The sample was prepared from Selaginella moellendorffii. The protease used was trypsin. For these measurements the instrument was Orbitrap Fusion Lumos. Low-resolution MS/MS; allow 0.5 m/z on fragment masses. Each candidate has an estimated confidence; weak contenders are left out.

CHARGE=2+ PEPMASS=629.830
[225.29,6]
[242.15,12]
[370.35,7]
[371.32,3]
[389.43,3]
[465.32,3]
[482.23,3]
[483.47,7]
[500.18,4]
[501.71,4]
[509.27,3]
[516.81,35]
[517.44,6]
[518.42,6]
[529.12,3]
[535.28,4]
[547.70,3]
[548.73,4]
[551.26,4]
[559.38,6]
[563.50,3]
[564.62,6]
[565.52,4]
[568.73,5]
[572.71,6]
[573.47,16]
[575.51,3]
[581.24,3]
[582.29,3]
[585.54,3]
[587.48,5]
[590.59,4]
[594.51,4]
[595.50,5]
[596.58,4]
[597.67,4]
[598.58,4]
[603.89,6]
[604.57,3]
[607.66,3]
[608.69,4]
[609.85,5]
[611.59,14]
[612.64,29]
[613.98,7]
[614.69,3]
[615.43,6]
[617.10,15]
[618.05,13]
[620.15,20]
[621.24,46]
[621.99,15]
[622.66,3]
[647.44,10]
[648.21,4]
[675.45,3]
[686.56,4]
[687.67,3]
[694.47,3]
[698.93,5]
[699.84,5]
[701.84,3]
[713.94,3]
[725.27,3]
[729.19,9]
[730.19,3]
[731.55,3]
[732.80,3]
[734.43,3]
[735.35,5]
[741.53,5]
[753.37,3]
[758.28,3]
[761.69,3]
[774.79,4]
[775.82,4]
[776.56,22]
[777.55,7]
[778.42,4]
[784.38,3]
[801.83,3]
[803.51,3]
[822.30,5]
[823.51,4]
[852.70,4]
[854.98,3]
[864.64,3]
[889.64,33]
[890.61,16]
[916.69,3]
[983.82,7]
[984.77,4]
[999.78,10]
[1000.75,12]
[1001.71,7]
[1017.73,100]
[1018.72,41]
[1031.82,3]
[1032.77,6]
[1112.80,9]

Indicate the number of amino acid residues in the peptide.
10 residues long.

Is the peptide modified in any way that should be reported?
Negative.

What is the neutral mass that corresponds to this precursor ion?
1257.645 Da, obtained as 2 × (m/z − 1.00728).

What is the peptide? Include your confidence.
IQQLEEEIEK
Confidence: 99%

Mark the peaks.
{"y8": 1017.73, "parent-H2O^2": 621.24, "y8 iso1": 1018.72, "y7": 889.64, "b5": 612.64, "y6": 776.56, "y9^2": 573.47, "y7 iso1": 890.61, "b2": 242.15, "y8-NH3": 1000.75, "y8-H2O": 999.78, "y5": 647.44, "b9": 1112.80, "b3": 370.35, "y6 iso1": 777.55, "b4": 483.47, "b8": 983.82, "y8-NH3 iso1": 1001.71, "b2-NH3": 225.29, "y4": 518.42, "b5-NH3": 595.50, "b6": 741.53, "b5-H2O": 594.51, "b8 iso1": 984.77, "y3": 389.43}

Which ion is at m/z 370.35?
The m/z 370.35 peak is b3, meaning the first 3 residues (IQQ), charge 1+.

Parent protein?
NAB domain-containing protein (SELMODRAFT_183345, D8SWH7), residues 350 to 359.

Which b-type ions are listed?
b2, b3, b4, b5, b6, b8 and b9.

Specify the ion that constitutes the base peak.
It is y8 at m/z 1017.73: the last 8 residues (QLEEEIEK), charge 1+.